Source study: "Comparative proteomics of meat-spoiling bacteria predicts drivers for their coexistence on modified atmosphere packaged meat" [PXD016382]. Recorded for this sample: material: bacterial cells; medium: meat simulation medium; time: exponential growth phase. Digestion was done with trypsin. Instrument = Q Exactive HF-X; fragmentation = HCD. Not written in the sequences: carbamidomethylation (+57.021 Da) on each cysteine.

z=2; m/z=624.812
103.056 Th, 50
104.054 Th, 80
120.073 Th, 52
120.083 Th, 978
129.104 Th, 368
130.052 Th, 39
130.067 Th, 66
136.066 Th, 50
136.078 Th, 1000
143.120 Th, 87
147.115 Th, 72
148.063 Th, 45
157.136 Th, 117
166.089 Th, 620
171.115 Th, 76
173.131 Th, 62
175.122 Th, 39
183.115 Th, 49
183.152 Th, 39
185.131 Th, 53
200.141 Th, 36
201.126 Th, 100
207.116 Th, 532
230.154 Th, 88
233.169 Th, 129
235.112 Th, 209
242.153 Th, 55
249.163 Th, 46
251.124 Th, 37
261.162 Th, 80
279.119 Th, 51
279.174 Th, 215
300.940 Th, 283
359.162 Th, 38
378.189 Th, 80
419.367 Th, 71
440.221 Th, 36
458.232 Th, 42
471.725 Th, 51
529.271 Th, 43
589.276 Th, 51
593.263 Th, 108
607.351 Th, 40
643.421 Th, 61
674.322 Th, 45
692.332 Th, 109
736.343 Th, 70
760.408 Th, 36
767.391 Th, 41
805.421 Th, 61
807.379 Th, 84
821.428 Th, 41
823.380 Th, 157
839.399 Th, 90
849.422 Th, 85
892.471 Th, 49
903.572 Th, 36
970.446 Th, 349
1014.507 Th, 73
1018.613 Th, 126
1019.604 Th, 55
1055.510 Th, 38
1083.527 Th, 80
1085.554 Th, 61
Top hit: YADDKVMFLF [near certain]
Mods: none | Elemental formula: C60H85N11O16S | Intensity explained: 61% | Cleavages seen: 7 of 9 | Organism: Brochothrix thermosphacta | Precursor neutral mass: 1247.609 Da | Order taken from the database: D3-K5
Matched peaks: 166.089 [y1], 279.174 [y2], 1014.507 [y8], 1085.554 [y9], 235.112 [b2], 593.263 [b5], 692.332 [b6], 823.380 [b7], 970.446 [b8], 1083.527 [b9], 261.162 [y2-H2O], 674.322 [b6-H2O], 207.116 [a2], 251.124 [internal MF-CO], 279.119 [internal MF], 359.162 [internal DDK], 378.189 [internal VMF], 458.232 [internal DDKV], 104.054 [imm. M], 120.083 [imm. F], 136.078 [imm. Y]